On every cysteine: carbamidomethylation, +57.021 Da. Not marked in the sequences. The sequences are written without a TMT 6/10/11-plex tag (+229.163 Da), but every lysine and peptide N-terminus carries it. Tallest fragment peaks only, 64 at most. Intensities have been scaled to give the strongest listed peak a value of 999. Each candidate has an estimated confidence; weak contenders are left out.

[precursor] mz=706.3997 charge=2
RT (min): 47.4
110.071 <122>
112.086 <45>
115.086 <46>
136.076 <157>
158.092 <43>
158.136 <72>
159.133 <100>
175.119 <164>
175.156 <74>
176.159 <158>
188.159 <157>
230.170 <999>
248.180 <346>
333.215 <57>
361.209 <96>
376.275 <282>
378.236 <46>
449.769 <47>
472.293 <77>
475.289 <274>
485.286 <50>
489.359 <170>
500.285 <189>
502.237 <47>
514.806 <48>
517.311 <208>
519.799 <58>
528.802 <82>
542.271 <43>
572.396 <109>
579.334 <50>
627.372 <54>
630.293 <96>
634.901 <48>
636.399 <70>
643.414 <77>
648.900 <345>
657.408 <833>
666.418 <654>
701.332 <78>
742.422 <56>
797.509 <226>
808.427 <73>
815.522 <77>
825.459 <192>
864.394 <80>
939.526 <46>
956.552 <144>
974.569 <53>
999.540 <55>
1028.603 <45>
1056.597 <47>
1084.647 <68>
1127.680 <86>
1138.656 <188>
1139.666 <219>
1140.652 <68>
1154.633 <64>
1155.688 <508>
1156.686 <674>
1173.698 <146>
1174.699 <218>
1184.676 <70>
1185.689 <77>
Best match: MRPQT(ph)LK
Certainty: 0.99
PTMs: phosphorylation on T5
Formula: C53[13C]8H109N14[15N]2O17PS
Monoisotopic mass: 1410.7824 Da
Mass error: +1.7 ppm
Share of listed intensity explained: 34%
Cleavages seen: 5 of 6
Protein match: Epidermal growth factor receptor kinase substrate 8-like protein 2 (EPS8L2, Q9H6S3)
Residues whose order the peaks leave open: P3-Q4
Peak assignments: 376.28 is y1, 489.36 is y2, 361.21 is b1, 517.31 is b2, 742.42 is b4, 572.40 is y3-H3PO4, 797.51 is y5-H3PO4, 500.29 is b2-NH3, 825.46 is b5-H3PO4, 333.22 is a1, 657.41 is precursor-H3PO4^2, 112.09 is R-NH3 immonium, 230.17 is cleaved tag

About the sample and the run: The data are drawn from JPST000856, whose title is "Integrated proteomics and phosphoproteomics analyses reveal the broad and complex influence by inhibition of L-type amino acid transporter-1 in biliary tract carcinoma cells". Sampled organism(s): Homo sapiens. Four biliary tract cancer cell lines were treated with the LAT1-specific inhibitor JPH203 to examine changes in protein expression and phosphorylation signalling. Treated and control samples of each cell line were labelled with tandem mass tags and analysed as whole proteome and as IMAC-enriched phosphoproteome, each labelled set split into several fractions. Experimental condition: strain: KKU-213; material: biliary tract cancer cells; extract: IMAC phosphopeptide enrichment. The proteins underwent trypsin digestion. MS instrument: Q Exactive.